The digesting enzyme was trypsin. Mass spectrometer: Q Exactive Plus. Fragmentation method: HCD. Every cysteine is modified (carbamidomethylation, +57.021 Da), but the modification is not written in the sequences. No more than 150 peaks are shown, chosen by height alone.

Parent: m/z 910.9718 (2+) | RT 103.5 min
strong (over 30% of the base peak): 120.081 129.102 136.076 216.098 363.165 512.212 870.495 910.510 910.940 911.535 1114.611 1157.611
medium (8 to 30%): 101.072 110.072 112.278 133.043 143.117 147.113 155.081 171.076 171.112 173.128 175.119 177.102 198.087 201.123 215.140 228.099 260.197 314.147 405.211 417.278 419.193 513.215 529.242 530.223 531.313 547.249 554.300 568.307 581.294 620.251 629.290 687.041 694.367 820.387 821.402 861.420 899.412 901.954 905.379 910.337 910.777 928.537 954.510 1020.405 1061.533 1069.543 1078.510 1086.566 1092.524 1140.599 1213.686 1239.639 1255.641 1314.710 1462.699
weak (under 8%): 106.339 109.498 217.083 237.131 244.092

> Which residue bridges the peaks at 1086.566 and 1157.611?
They sit 71.045 apart, and that matches alanine (A) (residue mass 71.037).

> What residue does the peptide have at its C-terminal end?
K, that is, lysine.

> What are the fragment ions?
imm(F) at 120.081, y1-H2O at 129.102, y10 at 1157.611, y7 at 870.495, b2 at 216.098, b3 at 363.165, y2 at 260.197, y1 at 147.113, y10-NH3 at 1140.599, b2-H2O at 198.087, precursor-H2O 2+ at 901.954, y9 at 1086.566, a1 at 101.072, y11-NH3 at 1239.639, b5-H2O at 547.249, y9-NH3 at 1069.543, y8-NH3 at 954.510, y3 at 417.278

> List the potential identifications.
QSFTTVADTPENLR(cit)LK - 90%

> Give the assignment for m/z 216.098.
The m/z 216.098 peak is b2, meaning the first 2 residues (QS), charge 1+.